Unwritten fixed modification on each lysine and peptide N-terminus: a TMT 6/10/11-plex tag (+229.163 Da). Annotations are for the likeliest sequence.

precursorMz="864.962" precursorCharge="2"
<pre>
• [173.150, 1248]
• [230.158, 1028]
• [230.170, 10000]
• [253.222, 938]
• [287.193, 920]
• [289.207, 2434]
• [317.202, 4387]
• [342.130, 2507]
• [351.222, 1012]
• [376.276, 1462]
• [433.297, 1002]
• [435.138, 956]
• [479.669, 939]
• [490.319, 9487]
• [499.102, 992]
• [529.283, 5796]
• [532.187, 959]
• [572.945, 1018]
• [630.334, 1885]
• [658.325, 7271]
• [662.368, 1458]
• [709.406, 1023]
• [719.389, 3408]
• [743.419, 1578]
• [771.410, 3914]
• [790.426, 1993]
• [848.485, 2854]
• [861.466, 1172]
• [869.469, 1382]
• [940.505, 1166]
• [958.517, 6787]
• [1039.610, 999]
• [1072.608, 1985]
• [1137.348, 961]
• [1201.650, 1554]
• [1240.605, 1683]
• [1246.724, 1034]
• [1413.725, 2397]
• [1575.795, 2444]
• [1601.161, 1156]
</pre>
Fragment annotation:
230.170 → whole tag
289.207 → a1
317.202 → b1
342.130 → int(PDE)
376.276 → y1
433.297 → y2
490.319 → y3
529.283 → b3
630.334 → a4
658.325 → b4
662.368 → y5
719.389 → y6
743.419 → a5
771.410 → b5
790.426 → y7
861.466 → y8
940.505 → y9-H2O
958.517 → y9
Putative IDs:
- SPDELPAAGGDGGK (secure, 99%)
Chemical formula: C68[13C]8H123N17[15N]2O26
Theoretical neutral mass: 1727.9096 Da
Cleavages seen: 11 of 13
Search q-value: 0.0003
Taxon: Canis lupus

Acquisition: The sample comes from Canis lupus familiaris. The peptides result from digestion with trypsin. The measurements were made on Orbitrap Fusion Lumos.